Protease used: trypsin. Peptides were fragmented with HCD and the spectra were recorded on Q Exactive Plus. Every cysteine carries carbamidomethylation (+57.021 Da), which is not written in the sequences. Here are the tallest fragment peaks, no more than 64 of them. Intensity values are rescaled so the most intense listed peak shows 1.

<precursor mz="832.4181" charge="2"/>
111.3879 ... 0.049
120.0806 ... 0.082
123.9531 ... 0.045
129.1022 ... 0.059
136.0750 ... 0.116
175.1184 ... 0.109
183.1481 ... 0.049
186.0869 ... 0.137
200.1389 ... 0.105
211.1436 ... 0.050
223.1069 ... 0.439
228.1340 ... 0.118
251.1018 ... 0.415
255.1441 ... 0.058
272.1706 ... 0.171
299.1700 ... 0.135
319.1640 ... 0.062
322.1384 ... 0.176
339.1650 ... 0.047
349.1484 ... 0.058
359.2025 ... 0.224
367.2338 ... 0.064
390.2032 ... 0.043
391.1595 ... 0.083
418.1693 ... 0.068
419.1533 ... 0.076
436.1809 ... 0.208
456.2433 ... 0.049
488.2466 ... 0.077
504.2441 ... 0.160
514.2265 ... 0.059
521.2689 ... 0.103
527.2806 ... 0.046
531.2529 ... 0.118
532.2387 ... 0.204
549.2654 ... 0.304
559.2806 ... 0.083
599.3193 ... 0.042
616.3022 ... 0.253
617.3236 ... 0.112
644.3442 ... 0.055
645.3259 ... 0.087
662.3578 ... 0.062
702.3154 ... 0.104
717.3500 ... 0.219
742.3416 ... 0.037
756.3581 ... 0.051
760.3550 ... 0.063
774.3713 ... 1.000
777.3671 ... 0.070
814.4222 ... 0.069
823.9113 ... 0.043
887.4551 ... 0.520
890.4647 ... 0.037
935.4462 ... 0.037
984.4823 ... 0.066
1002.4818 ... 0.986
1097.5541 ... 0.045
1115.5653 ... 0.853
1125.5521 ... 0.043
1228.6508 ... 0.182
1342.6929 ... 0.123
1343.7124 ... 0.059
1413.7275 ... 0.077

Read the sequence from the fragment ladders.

The precursor at m/z 832.4181 with charge 2+ has a neutral mass of 1662.822 Da.

The y series goes from the C-terminus, and its starting value is water plus a proton (19.018):
y1 175.1184: +156.1006 = R
y2 272.1706: +97.0522 = P
y3 359.2025: +87.0319 = S
y4 488.2466: +129.0441 = E
y5 559.2806: +71.0340 = A
y6 616.3022: +57.0216 = G
y7 717.3500: +101.0478 = T
y8 774.3713: +57.0213 = G
y9 887.4551: +113.0838 = L/I
y10 1002.4818: +115.0267 = D
y11 1115.5653: +113.0835 = L/I
y12 1228.6508: +113.0855 = L/I
y13 1342.6929: +114.0421 = N
y14 1413.7275: +71.0346 = A
Remainder from the last y ion to MH+: 250.10 = a gap that may be S + Y (this step gives no order)

b series, N-terminal end first, starting from the mass of a proton (1.007):
b2 251.1018: +250.0945 = a gap that may be S + Y (this step gives no order)
b3 322.1384: +71.0366 = A
b4 436.1809: +114.0425 = N
b5 549.2654: +113.0845 = L/I
b ion 890.4647: +341.1993 = residues left unassigned

So far the sequence reads [250.0945]ANLLDLGTGAESPR, with masses in place of the unread parts. Mass does not tell L from I, so L stands for either.

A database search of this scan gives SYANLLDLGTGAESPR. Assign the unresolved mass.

The gap of 250.0945 is SY, calculated 250.095.
Its calculated mass is 1662.821 Da, and the precursor gives 1662.822.

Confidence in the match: confident, 99%
Fragment matches: 136.08 (imm(Y)); 175.12 (y1); 186.09 (internal AN); 200.14 (internal NL-CO); 223.11 (a2); 228.13 (internal NL); 251.10 (b2); 255.14 (y2-NH3); 272.17 (y2); 299.17 (internal ANL); 322.14 (b3); 349.15 (internal YAN); 359.20 (y3); 418.17 (b4-H2O); 419.15 (b4-NH3); 436.18 (b4); 456.24 (internal NLLD); 488.25 (y4); 521.27 (a5); 531.25 (b5-H2O); 532.24 (b5-NH3); 549.27 (b5); 559.28 (y5); 616.30 (y6); 644.34 (b6-H2O); 645.33 (b6-NH3); 717.35 (y7); 756.36 (y8-H2O); 760.36 (b7-NH3); 774.37 (y8); 887.46 (y9); 890.46 (b8); 1002.48 (y10); 1097.55 (y11-H2O); 1115.57 (y11); 1228.65 (y12); 1342.69 (y13); 1413.73 (y14)